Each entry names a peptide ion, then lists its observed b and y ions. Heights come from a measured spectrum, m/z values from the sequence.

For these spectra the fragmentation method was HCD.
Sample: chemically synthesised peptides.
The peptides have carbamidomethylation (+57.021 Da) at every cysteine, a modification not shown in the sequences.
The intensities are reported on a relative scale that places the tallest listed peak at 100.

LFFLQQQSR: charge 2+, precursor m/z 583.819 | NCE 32
1053.5476 -> 11 <y8>
906.4792 -> 100 <y7>
759.4108 -> 61 <y6>
646.3267 -> 70 <y5>
527.2775 -> 3 <y8²⁺>
521.3123 -> 1 <b4>
518.2681 -> 32 <y4>
453.7432 -> 6 <y7²⁺>
408.2282 -> 20 <b3>
390.2096 -> 12 <y3>
380.2090 -> 4 <y6²⁺>
323.6670 -> 3 <y5²⁺>
262.1510 -> 8 <y2>
261.1598 -> 63 <b2>
175.1190 -> 4 <y1>

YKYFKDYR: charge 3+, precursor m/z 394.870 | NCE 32
891.4359 -> 16 <y6>
730.3923 -> 1 <b5>
728.3726 -> 31 <y5>
581.3042 -> 24 <y4>
455.2289 -> 5 <b3>
453.2092 -> 33 <y3>
446.2216 -> 7 <y6²⁺>
364.6899 -> 8 <y5²⁺>
338.1823 -> 100 <y2>
292.1656 -> 7 <b2>
291.1557 -> 3 <y4²⁺>
175.1190 -> 30 <y1>

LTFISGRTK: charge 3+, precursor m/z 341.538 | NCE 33
808.4676 -> 3 <y7>
661.3992 -> 49 <y6>
548.3151 -> 100 <y5>
461.2831 -> 11 <y4>
331.2032 -> 3 <y6²⁺>
274.6612 -> 2 <y5²⁺>
248.1605 -> 3 <y2>
215.1390 -> 4 <b2>
147.1128 -> 3 <y1>

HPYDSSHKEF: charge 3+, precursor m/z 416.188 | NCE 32
1012.4371 -> 56 <y8>
849.3737 -> 49 <y7>
734.3468 -> 18 <y6>
687.2733 -> 31 <b6>
647.3148 -> 15 <y5>
600.2413 -> 7 <b5>
560.2827 -> 35 <y4>
555.2485 -> 100 <y9²⁺>
541.2385 -> 32 <b9²⁺>
513.2092 -> 29 <b4>
506.7222 -> 14 <y8²⁺>
476.7172 -> 13 <b8²⁺>
423.2238 -> 53 <y3>
398.1823 -> 18 <b3>
367.6770 -> 11 <y6²⁺>
324.1610 -> 12 <y5²⁺>
280.6450 -> 26 <y4²⁺>
235.1190 -> 99 <b2>
166.0863 -> 87 <y1>